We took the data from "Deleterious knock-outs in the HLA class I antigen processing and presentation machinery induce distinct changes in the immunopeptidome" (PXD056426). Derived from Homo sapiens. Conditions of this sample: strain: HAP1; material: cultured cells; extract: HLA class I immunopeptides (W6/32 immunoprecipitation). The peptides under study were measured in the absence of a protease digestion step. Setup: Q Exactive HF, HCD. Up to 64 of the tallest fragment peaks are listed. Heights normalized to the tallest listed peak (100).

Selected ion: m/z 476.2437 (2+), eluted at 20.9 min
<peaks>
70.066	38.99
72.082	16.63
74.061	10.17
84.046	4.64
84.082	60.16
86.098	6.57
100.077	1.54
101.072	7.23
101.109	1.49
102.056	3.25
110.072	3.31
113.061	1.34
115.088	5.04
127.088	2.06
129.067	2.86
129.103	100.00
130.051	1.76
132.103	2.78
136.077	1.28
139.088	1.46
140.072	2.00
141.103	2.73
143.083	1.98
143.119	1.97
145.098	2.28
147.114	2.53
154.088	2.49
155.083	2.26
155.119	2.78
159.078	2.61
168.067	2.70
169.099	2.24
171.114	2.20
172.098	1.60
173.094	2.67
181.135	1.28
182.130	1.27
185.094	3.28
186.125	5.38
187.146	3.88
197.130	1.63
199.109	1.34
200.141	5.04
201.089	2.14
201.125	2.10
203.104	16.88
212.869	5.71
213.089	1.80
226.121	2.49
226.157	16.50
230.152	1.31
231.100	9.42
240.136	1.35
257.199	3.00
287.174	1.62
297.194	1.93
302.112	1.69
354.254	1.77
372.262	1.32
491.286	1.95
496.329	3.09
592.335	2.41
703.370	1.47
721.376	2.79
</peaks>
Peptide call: TEETGKSSL
Probability correct: 90%
Mods: none | Formula: C38H66N10O18 | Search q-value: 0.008 | Protein's organism: Homo sapiens | Measured neutral mass: 950.473 Da
Explained peaks:
84.08 → imm. K-NH3
203.10 → a_2
74.06 → a_1
231.10 → b_2
86.10 → imm. L/I
84.05 → imm. E-H2O
102.06 → imm. E
721.38 → y_7
132.10 → y_1
592.34 → y_6
201.13 → y_2-H2O
491.29 → y_5
213.09 → b_2-H2O
101.11 → imm. K
703.37 → y_7-H2O